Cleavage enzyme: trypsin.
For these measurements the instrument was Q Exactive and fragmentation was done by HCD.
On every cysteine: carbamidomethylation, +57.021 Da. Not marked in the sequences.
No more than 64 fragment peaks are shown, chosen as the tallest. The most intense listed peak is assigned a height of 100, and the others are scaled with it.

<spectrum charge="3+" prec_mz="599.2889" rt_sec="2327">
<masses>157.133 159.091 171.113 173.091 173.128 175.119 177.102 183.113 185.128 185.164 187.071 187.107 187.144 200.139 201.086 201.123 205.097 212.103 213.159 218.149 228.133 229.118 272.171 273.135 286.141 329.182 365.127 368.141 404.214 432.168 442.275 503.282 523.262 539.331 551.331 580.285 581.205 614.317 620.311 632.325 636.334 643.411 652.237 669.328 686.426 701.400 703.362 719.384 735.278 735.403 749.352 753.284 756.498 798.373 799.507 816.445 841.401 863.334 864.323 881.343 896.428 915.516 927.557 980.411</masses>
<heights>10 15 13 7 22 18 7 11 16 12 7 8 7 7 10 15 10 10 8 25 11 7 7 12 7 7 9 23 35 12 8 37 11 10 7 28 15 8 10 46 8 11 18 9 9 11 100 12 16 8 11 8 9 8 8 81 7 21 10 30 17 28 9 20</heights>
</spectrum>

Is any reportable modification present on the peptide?
None to report.

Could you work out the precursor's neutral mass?
1794.845 Da [(m/z − 1.00728) × 3].

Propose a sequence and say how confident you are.
FGCTDATQVLAEVGEAK [confident]

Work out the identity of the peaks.
157.13 = LA-CO internal | 173.09 = AT internal | 177.10 = a2 | 185.13 = LA internal | 185.16 = VL-CO internal | 187.07 = DA internal | 200.14 = y2-H2O | 201.09 = AE internal | 201.12 = y2-NH3 | 205.10 = b2 | 213.16 = VL internal | 218.15 = y2 | 228.13 = QV internal | 229.12 = EV internal | 286.14 = EVG internal | 329.18 = y3-H2O | 365.13 = b3 | 404.21 = y4 | 503.28 = y5 | 581.21 = b5 | 614.32 = y6-H2O | 632.33 = y6 | 652.24 = b6 | 703.36 = y7 | 735.28 = b7-H2O | 753.28 = b7 | 816.45 = y8 | 863.33 = b8-H2O | 864.32 = b8-NH3 | 881.34 = b8 | 915.52 = y9 | 980.41 = b9

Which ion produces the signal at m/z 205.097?
The annotation at m/z 205.097 is b2, which stands for the first 2 residues (FG), charge 1+.

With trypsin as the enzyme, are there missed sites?
No site was missed.

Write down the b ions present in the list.
b2, b3, b5, b6, b7, b8 and b9.